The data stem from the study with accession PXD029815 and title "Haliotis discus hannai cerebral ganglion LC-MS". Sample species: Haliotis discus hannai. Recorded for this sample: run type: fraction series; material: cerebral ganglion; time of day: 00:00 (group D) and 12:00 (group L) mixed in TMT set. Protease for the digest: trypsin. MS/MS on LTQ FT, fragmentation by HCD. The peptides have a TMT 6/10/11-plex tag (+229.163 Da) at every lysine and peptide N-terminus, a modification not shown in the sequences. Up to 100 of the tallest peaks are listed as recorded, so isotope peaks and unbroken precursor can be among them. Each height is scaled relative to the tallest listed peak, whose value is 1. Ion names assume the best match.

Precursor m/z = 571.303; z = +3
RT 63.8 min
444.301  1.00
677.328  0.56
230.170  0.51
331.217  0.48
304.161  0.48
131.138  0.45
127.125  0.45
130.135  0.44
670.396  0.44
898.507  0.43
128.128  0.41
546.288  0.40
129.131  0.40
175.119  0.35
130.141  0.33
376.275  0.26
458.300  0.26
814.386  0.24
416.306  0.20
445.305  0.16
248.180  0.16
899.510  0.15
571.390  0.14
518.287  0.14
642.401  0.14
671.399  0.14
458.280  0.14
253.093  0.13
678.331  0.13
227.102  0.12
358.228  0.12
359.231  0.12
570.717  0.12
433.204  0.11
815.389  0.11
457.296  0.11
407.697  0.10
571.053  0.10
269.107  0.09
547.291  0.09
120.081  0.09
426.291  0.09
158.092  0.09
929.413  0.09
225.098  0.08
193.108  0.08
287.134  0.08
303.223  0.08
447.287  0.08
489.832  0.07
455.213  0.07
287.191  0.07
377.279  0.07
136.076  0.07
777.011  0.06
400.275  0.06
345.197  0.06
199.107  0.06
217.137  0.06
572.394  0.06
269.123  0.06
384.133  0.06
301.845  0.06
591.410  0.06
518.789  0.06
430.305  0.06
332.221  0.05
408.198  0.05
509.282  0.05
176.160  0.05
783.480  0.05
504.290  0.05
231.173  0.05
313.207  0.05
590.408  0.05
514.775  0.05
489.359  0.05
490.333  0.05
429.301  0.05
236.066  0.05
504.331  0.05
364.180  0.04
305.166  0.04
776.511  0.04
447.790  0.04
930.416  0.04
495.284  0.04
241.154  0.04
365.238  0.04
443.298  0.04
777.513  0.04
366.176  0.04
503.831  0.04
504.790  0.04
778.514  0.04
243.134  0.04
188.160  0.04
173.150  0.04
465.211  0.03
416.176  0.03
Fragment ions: y1 at 175.119, y2 at 304.161, y3 at 433.204, y4 at 546.288, y5 at 677.328, y6 at 814.386, y6^2 at 407.697, y7 at 929.413, y7^2 at 465.211, b1 at 331.217, b2 at 444.301, b4 at 670.396, b5 at 783.480, b6 at 898.507, b7^2 at 518.287, y1-NH3 at 158.092, y2-NH3 at 287.134, y3-NH3 at 416.176, b2-H2O at 426.291, b7-H2O^2 at 509.282, a1 at 303.223, a2 at 416.306, a4 at 642.401, internal PE-CO at 199.107, internal DH-CO at 225.098, internal PE at 227.102, internal EL at 243.134, internal DH at 253.093, internal HM at 269.107, internal LDH at 366.176, internal DHM at 384.133, internal PELD at 455.213, cleaved tag at 230.170, reporter at 127.125, reporter at 128.128, reporter at 129.131, reporter at 130.135, reporter at 130.141, reporter at 131.138, cleaved tag isotope at 231.173, y2 isotope at 305.166, b1 isotope at 332.221, y6^2 isotope at 408.198, b2 isotope at 445.305, b7^2 isotope at 518.789, y4 isotope at 547.291, b4 isotope at 671.399, y5 isotope at 678.331, y6 isotope at 815.389, b6 isotope at 899.510, y7 isotope at 930.416
Interpretation: TIPELDHMLEER - high
PTMs: only the fixed ones | Share of listed intensity explained: 75% | Protein match: Hemocyanin type 1 (A0A7R6RYX0) | Protein positions: 2796-2807 | Observed mass: 1710.887 Da | Order taken from the database: P3-E4